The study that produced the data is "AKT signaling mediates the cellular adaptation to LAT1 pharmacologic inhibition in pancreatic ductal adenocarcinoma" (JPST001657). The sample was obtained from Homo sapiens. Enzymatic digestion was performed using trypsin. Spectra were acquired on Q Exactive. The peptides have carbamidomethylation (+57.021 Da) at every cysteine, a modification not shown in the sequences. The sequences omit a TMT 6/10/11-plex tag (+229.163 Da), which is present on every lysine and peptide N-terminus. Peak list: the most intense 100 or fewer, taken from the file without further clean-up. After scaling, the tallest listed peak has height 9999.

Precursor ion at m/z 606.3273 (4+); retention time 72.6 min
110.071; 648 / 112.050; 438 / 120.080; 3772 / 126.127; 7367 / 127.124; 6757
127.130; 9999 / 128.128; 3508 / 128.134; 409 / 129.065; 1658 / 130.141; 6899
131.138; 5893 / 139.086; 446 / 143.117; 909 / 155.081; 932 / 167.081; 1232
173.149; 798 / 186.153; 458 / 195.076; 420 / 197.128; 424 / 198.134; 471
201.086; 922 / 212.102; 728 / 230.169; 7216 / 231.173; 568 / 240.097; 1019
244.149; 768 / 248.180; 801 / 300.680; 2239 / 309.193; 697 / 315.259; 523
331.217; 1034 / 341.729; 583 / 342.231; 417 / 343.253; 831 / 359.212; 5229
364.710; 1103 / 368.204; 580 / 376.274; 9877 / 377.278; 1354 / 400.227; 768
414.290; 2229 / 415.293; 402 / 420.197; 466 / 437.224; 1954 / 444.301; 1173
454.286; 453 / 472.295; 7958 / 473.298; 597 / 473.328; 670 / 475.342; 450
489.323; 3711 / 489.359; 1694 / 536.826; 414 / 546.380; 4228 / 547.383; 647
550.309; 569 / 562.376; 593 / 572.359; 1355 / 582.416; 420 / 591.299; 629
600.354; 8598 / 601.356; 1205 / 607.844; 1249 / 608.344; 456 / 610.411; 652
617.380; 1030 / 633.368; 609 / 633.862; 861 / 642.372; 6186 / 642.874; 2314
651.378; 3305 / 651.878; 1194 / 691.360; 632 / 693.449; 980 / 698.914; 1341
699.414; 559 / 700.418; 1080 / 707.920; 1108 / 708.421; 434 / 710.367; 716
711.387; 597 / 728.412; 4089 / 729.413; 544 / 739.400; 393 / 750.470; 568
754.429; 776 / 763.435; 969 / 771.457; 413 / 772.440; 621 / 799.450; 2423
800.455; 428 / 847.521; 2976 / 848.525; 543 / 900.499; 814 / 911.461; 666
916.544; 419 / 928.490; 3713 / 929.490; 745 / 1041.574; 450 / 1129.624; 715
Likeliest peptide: ELQQAELPNRS[Phospho]PGFGIK - 99%
Molecular formula: C99[13C]8H175N26[15N]2O33P | Mass error: -0.9 ppm | Protein match: Pre-mRNA-processing factor 40 homolog B (PRPF40B, Q6NWY9) | Order not fixed by the main ion series: P8-S11
Labelled peaks: 127.130 = reporter ion, 376.274 = y1, 600.354 = b3, 472.295 = b2, 126.127 = reporter ion, 230.169 = whole tag, 130.141 = reporter ion, 127.124 = reporter ion, 642.372 = y10-98^2, 131.138 = reporter ion, 359.212 = b1, 546.380 = y3, 728.412 = b4, 120.080 = Imm-F, 928.490 = b6, 128.128 = reporter ion, 847.521 = y6, 799.450 = b5, 642.874 = y10-98^2 13C, 489.359 = y2, 572.359 = a3, 377.278 = y1 13C, 698.914 = y11-98^2, 601.356 = b3 13C, 444.301 = a2, 700.418 = a4, 331.217 = a1, 693.449 = y4, 763.435 = y12-98^2, 155.081 = PG internal, 201.086 = AE internal, 900.499 = a6, 929.490 = b6 13C, 212.102 = PN internal, 911.461 = b6-17, 547.383 = y3 13C, 691.360 = y10^2, 711.387 = b4-17, 473.298 = b2 13C, 368.204 = PNR internal, 750.470 = y5, 231.173 = whole tag 13C, 699.414 = y11-98^2 13C, 729.413 = b4 13C, 848.525 = y6 13C, 454.286 = b2-18, 1041.574 = b7, 800.455 = b5 13C, 916.544 = y7-98, 536.826 = y8-98^2, 771.457 = a5, 128.134 = reporter ion, 739.400 = b11-98^2